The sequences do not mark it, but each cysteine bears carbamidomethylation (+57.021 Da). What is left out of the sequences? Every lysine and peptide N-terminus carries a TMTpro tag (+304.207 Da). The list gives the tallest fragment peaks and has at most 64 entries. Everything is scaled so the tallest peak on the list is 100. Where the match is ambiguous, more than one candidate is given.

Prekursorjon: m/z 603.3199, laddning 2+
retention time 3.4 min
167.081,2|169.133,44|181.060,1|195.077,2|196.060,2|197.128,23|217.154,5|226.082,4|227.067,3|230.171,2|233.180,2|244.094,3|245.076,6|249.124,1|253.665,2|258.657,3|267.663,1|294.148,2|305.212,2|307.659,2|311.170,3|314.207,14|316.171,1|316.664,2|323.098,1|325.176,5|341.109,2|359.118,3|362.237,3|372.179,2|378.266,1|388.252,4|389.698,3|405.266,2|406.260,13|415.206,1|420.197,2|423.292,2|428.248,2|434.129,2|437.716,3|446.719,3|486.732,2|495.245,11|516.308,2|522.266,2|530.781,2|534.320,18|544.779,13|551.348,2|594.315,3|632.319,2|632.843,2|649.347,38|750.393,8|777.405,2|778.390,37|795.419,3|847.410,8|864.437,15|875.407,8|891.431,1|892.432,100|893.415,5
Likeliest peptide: TQDENPVV (firm, 99%)
Modifications: only the fixed ones
Molecular formula: C45[13C]7H85N11[15N]2O19
Intensity explained: 76%
Bond coverage: 6 of 7
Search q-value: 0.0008
Protein: Myelin basic protein (MBP, P02686)
Taxon: Homo sapiens
Precursor neutral mass: 1204.625 Da
Residues the ladder does not order: none
Fragment ions:
892.43,b5
169.13,int. PV-CO
649.35,b3
778.39,b4
197.13,int. PV
534.32,b2
864.44,a5
314.21,y3
406.26,b1
875.41,b5-NH3
750.39,a4
245.08,int. DE
217.15,y2
311.17,int. NPV
244.09,int. QD
359.12,int. DEN
594.32,parent-H2O^2+
227.07,int. DE-H2O
305.21,whole tag
516.31,b2-H2O
632.32,b3-NH3
341.11,int. DEN-H2O
428.25,y4
378.27,a1

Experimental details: organism=Homo sapiens. Conditions of this sample: run type: fraction series; material: spinal cord tissue; extract: high-pH reversed-phase peptide fraction; fraction: 23. Cleaved with trypsin. Run on Orbitrap Astral, fragmented with HCD.